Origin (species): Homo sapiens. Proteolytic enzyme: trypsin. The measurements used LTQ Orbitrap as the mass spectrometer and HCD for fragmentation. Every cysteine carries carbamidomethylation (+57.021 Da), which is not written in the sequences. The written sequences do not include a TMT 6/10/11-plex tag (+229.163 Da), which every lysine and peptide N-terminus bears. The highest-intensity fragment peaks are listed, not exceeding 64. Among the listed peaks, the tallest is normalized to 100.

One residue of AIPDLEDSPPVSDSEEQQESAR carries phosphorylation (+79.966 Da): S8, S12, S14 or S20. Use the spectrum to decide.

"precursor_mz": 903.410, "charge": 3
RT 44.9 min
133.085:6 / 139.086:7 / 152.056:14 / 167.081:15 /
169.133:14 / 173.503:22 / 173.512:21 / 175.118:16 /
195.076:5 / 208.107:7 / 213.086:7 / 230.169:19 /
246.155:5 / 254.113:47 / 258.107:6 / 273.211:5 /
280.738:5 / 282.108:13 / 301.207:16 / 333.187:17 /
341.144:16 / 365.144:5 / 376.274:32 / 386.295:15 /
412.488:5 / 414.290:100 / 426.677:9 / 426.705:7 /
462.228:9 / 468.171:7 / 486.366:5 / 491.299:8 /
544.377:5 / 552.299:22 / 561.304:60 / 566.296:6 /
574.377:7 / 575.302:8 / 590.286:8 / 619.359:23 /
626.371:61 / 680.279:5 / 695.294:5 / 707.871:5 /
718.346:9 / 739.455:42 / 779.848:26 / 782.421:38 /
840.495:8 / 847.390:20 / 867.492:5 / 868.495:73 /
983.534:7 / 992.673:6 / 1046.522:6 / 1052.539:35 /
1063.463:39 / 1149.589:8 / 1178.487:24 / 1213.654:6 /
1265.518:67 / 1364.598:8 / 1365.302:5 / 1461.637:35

With the modification on S8 there is a fit to y(14)++ at 779.848, y(11)+ at 1265.518 and y(13)+ at 1461.637; with it on S12 there is not. The site that agrees with y(9)+ at 1063.463, y(11)+ at 1265.518 and y(13)+ at 1461.637 is S8 and not S14. The site that agrees with y(9)+ at 1063.463, y(11)+ at 1265.518 and y(13)+ at 1461.637 is S8 and not S20. Site = S8; peptide = AIPDLEDS[Phospho]PPVSDSEEQQESAR.

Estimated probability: 99%
Interpreted peaks: b(2)+ (414.29), b(6)+ (868.50), y(11)+ (1265.52), b(4)+ (626.37), b(5)+ (739.46), y(9)+ (1063.46), y(13)+ (1461.64), b(8)-H3PO4+ (1052.54), y(14)++ (779.85), y(10)+ (1178.49), y(7)+ (847.39), cleaved tag (230.17), y(3)+ (333.19), b(1)+ (301.21), y(1)+ (175.12), a(2)+ (386.30), y(6)+ (718.35), y(4)+ (462.23), y(12)+ (1364.60), b(9)-H3PO4+ (1149.59), a(6)+ (840.50), y(5)+ (590.29), PD internal (213.09), EQ internal (258.11), a(1)+ (273.21), y(2)+ (246.16)